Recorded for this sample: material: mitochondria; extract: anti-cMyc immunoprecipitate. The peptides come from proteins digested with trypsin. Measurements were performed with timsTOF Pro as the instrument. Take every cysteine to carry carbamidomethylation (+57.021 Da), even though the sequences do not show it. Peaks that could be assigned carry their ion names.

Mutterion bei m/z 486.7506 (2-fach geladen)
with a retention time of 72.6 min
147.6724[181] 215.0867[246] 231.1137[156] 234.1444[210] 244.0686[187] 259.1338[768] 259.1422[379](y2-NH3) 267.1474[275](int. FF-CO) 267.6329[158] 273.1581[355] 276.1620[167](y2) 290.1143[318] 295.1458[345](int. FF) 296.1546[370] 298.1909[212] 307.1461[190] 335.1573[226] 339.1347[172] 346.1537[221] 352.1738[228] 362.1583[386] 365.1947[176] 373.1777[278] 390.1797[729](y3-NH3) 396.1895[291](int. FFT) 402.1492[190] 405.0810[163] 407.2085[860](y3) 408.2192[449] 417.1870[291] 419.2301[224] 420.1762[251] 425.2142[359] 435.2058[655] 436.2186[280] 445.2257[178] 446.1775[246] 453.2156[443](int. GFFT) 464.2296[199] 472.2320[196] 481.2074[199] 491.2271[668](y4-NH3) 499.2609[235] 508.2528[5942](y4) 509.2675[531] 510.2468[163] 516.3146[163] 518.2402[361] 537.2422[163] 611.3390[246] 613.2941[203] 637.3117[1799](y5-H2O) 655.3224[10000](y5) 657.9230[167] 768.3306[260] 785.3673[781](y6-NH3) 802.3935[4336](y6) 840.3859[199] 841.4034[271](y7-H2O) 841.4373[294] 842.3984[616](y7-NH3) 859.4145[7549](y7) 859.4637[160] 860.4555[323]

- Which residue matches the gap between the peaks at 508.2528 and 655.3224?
  That is a gap of 147.0696, so it matches phenylalanine (F) (residue mass 147.0684).

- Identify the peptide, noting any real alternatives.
  LGFFTMTR 0.99

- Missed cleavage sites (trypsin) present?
  Missed sites: 0.

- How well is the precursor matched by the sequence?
  Theoretical m/z = 486.7522, thus error = -3.3 ppm.